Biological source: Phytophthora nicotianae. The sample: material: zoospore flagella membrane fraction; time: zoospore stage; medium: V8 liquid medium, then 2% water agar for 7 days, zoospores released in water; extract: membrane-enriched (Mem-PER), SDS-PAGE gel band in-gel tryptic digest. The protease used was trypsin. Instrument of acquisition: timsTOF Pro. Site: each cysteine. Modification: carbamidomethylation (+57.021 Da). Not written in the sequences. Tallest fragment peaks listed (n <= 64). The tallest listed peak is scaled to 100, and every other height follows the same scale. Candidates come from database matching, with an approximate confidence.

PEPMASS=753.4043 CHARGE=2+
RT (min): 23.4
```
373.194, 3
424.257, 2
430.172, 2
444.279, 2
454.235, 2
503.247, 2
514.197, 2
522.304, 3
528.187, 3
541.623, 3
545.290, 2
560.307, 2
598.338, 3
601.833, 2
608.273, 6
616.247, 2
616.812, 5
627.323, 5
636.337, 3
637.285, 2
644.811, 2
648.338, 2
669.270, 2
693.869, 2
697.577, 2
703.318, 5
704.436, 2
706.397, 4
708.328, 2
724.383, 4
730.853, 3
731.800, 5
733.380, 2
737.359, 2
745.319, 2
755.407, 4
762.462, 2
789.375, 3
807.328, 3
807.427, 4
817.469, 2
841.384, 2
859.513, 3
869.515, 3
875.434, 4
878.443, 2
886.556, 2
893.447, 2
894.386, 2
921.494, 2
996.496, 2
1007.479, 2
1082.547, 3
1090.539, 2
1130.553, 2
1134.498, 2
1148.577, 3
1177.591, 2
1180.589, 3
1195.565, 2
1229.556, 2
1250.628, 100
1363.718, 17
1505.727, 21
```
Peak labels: 444.279 y4 | 807.427 y7 | 1082.547 y10 | 1250.628 y12 | 1363.718 y13 | 424.257 b5 | 616.812 y12-H2O++
Possible identities:
1. AAIPASSTEAYSLPK (prob. 90%)
Elemental formula: C67H108N16O23
Calculated monoisotopic mass: 1504.7773 Da
Error: +11.1 ppm
Matched intensity: 44%
Bond coverage: 5 of 14
Neutral mass: 1504.794 Da
Order not shown by the fragments: P4-A5, S6-T8, E9-Y11, S12-K15